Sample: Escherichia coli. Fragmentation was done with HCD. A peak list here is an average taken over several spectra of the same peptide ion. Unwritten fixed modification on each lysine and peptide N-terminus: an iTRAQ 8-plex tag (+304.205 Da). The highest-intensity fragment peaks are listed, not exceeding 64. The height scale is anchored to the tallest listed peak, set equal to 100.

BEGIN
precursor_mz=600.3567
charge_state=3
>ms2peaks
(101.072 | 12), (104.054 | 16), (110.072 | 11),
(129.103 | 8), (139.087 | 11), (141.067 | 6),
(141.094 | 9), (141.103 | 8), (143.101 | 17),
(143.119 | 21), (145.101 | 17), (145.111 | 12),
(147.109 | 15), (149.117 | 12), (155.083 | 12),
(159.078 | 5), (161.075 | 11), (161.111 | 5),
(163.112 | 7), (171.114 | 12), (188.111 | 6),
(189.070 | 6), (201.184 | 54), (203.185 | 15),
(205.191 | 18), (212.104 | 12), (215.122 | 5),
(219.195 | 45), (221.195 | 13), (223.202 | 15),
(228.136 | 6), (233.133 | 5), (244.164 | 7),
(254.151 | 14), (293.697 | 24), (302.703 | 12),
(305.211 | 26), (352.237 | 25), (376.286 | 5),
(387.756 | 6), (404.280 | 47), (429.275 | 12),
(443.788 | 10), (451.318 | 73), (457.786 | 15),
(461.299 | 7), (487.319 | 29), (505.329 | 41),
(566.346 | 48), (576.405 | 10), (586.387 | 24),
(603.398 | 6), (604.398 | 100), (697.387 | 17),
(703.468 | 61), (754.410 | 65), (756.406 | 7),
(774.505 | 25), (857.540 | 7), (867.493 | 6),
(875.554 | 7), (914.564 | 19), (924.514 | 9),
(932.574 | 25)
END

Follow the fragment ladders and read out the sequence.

The precursor m/z of 600.3567 at charge 3+ translates to a neutral mass of 1798.048 Da.

Start at 19.018 (water plus a proton) and follow the y series from the C-terminus:
y1 451.318: +432.300 = K(+304.21)
y2 566.346: +115.028 = D
y3 697.387: +131.041 = M
y4 754.410: +57.023 = G
y5 867.493: +113.083 = L/I
y6 924.514: +57.021 = G
Subtracting the last y ion from MH+: 874.54 = a stretch of undetermined residues

With a proton (1.007) as the starting point, the b ladder from the N-terminus reads:
b1 404.280: +403.273 = V with the terminal +304.21
b2 505.329: +101.049 = T
b3 604.398: +99.069 = V
b4 703.468: +99.070 = V
b5 774.505: +71.037 = A
b6 875.554: +101.049 = T
b7 932.574: +57.020 = G

The peptide that matches is VTVVATGIGMDK, with a calculated mass of 1798.048 Da. Note that the steps do not separate L from I.

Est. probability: 99%
Peak annotations: immonium M = 104.054, int(TG-H2O) = 141.067, int(VA-CO) = 143.119, int(TG) = 159.078, int(GM-CO) = 161.075, int(VA) = 171.114, int(GM) = 189.070, int(GIG) = 228.136, tag ion = 305.211, a1 = 376.286, b1 = 404.280, y1 = 451.318, b2-H2O = 487.319, b2 = 505.329, y2 = 566.346, a3 = 576.405, b3-H2O = 586.387, b3 = 604.398, y3 = 697.387, b4 = 703.468, y4 = 754.410, b5 = 774.505, b6-H2O = 857.540, y5 = 867.493, b6 = 875.554, b7-H2O = 914.564, y6 = 924.514, b7 = 932.574